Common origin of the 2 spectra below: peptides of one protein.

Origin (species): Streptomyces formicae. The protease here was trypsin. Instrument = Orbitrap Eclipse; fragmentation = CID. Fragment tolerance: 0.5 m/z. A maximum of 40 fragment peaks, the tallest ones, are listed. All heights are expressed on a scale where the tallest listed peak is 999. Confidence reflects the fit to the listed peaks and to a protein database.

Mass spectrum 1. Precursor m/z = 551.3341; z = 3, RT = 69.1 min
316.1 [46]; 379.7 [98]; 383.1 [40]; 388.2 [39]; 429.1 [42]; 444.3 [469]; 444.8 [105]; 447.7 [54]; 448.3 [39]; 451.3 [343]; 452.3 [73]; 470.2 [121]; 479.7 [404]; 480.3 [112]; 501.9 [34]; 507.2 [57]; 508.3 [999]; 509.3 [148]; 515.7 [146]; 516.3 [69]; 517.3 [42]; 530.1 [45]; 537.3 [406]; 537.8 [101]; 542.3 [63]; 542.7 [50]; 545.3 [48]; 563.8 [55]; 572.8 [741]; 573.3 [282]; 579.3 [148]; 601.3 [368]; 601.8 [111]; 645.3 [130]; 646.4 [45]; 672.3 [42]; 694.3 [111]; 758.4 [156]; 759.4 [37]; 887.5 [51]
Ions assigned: 379.7: b4^2, 383.1: y5^2, 444.3: b5^2, 447.7: y6^2, 451.3: y1, 452.3: y1 13C, 479.7: b6^2, 508.3: y2, 509.3: y2 13C, 537.3: b7^2, 563.8: b8-H2O^2, 572.8: b8^2, 579.3: y3, 601.3: b9^2, 645.3: b3, 646.4: b3 13C, 694.3: y4, 758.4: b4, 759.4: b4 13C, 887.5: b5
ID: [+304.2071]-VIQIEADAGK[+304.2071] (confident)

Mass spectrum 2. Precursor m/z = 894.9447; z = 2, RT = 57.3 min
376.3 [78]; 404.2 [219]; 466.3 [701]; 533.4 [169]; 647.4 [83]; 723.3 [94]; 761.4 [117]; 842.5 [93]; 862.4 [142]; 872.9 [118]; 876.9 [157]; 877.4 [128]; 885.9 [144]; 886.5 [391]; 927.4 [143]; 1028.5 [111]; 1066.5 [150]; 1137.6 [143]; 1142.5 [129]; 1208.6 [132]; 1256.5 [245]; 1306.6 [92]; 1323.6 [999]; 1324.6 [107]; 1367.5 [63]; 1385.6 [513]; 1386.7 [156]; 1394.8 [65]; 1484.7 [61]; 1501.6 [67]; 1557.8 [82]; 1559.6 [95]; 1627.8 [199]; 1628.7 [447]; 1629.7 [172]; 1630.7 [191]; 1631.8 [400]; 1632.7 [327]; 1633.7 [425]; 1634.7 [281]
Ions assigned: 376.3: a1, 404.2: b1, 466.3: y4, 533.4: b2, 647.4: b3, 723.3: y7, 761.4: b4, 862.4: b5, 885.9: parent-H2O^2, 927.4: y9, 1028.5: y10, 1066.5: b7, 1137.6: b8, 1142.5: y11, 1208.6: b9, 1256.5: y12, 1306.6: b10-NH3, 1323.6: b10, 1324.6: b10 13C, 1367.5: y13-H2O, 1385.6: y13, 1386.7: y13 13C, 1394.8: b11, 1557.8: b12
ID: [+304.2071]-VENNTGFAADAYGR (confident)

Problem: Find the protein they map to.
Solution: Acetolactate synthase large subunit (KY5_2907c, A0A291Q8W4).

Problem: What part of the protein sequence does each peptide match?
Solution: VENNTGFAADAYGR (71-84), VIQIEADAGK (318-327).

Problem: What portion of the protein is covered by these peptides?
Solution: 24 of 562 amino acid residues (4%).